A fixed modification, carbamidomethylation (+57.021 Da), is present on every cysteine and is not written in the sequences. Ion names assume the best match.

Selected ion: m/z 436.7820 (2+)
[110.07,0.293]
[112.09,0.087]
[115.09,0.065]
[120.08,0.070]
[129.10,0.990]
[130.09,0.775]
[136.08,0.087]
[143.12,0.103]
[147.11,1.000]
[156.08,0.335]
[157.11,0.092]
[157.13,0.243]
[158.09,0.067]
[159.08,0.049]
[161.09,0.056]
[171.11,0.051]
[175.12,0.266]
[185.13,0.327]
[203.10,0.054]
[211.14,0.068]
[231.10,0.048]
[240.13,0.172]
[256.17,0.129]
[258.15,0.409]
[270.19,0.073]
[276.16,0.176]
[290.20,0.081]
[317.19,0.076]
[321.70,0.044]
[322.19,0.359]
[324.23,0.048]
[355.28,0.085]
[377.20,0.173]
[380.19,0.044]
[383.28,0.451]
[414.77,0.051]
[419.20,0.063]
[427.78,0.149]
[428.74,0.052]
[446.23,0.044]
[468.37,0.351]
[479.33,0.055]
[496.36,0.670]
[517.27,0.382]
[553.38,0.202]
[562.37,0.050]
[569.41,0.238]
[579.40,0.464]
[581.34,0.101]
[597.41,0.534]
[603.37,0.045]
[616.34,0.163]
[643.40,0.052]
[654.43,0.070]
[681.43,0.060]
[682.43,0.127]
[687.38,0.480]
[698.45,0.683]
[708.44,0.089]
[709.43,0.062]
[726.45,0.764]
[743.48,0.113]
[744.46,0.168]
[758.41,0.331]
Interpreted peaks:
mz,ion
147.11,y_1 +K
276.16,y_2 +E
377.20,y_3 +T
603.37,y_5 +LI
270.19,b_2 +RI
383.28,b_3 +L
496.36,b_4 +I
597.41,b_5 +T
726.45,b_6 +E
129.10,y_1-H2O
130.09,y_1-NH3
258.15,y_2-H2O
479.33,b_4-NH3
579.40,b_5-H2O
290.20,b_5-H2O++
708.44,b_6-H2O
709.43,b_6-NH3
355.28,a_3
468.37,a_4
569.41,a_5
698.45,a_6
427.78,parent-H2O++
203.10,int(TE-CO)
231.10,int(TE)
112.09,R-NH3 immonium
Plausible peptides:
- RILITEK	99%
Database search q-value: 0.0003
Observed mass: 871.549 Da

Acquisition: The peptides come from proteins digested with trypsin. Tandem mass spectra were obtained on Orbitrap Exploris 480 by means of HCD fragmentation.